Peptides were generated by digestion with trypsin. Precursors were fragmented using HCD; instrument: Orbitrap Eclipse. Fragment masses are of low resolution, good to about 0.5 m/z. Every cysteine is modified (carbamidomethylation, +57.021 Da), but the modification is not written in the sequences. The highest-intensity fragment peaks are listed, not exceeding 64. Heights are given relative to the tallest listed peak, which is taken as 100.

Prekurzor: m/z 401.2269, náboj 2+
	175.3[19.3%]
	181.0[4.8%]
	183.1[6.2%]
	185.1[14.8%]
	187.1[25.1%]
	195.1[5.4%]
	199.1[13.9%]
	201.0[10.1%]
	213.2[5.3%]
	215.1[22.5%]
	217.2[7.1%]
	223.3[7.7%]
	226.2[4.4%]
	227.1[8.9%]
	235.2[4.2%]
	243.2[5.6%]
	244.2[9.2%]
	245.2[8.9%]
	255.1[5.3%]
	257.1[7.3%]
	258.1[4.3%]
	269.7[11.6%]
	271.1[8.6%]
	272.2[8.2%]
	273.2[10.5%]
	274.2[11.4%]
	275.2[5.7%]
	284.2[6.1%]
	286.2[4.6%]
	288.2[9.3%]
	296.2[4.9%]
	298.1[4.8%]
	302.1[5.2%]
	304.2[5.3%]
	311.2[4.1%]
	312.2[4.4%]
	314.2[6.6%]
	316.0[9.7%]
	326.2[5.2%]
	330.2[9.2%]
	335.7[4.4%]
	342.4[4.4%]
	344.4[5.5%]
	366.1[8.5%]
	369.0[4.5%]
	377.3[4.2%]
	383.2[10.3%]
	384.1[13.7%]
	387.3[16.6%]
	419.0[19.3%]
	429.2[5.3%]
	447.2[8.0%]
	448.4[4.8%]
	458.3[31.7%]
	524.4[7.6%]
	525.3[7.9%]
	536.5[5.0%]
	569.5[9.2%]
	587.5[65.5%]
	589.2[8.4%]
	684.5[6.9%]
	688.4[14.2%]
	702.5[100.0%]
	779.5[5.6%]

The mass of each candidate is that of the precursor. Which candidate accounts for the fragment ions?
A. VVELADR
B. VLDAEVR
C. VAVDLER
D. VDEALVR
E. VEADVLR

D.

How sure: 0.99
Identified fragments: 175.3 is y1 +R, 274.2 is y2 +V, 387.3 is y3 +L, 458.3 is y4 +A, 587.5 is y5 +E, 702.5 is y6 +D, 215.1 is b2 +VD, 326.2 is b3-H2O, 187.1 is a2